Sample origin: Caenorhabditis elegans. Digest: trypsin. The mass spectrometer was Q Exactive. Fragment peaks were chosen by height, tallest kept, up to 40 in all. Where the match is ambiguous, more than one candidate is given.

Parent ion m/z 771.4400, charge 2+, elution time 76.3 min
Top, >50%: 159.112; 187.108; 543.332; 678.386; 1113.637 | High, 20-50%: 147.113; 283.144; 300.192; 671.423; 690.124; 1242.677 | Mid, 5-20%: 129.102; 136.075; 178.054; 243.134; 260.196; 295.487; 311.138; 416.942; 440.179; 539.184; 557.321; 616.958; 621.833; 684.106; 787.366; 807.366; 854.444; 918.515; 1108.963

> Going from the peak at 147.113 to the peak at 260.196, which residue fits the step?
A difference of 113.083 is observed; it matches leucine or isoleucine (L/I), residue mass 113.084.

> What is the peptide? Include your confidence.
SVLEGGTQVKPWLK (confidence 99%)

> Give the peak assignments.
147.11 y1+, 260.20 y2+, 543.33 y4+, 671.42 y5+, 1113.64 y10+, 557.32 y10++, 1242.68 y11+, 621.83 y11++, 678.39 y12++, 187.11 b2+, 300.19 b3+, 129.10 y1-H2O+, 159.11 a2+, 243.13 int. LE